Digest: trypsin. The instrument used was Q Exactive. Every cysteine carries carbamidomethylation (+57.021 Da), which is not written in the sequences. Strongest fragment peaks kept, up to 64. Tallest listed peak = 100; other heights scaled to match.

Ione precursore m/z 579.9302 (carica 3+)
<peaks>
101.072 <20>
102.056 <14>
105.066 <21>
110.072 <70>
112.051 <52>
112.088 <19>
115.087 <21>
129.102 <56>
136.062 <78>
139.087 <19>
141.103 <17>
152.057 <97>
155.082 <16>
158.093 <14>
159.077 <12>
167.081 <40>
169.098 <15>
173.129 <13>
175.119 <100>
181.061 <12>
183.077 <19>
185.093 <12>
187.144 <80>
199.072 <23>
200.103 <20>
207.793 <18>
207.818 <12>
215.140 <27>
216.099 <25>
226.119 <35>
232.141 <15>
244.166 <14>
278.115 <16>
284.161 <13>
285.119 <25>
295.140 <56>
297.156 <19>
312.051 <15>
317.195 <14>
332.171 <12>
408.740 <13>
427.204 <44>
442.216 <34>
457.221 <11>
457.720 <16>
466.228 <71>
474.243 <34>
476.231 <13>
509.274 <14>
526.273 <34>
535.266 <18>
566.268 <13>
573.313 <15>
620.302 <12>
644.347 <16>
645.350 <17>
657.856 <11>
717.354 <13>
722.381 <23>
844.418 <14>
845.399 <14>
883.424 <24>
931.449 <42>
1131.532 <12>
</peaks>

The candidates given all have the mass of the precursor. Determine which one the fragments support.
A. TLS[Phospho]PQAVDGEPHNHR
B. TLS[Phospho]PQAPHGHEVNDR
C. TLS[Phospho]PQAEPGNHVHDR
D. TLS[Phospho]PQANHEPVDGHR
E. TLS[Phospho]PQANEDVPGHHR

Answer: C
Matching the b and y ions to the spectrum gives 4 for A, 4 for B, 9 for C, 4 for D and 4 for E.

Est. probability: 0.98
Marked peaks:
* 175.119 = y1+ +R
* 427.204 = y3+ +HD
* 526.273 = y4+ +V
* 332.171 = y5++ +H
* 931.449 = y8+ +PGN
* 466.228 = y8++
* 1131.532 = y10+ +AE
* 566.268 = y10++
* 215.140 = b2+ +TL
* 158.093 = y1-NH3+
* 457.221 = y8-H2O++
* 457.720 = y8-NH3++
* 284.161 = b3-H3PO4+
* 509.274 = b5-H3PO4+
* 187.144 = a2+
* 297.156 = int PQA
* 101.072 = imm(Q)
* 102.056 = imm(E)
* 110.072 = imm(H)
* 112.088 = imm(R-NH3)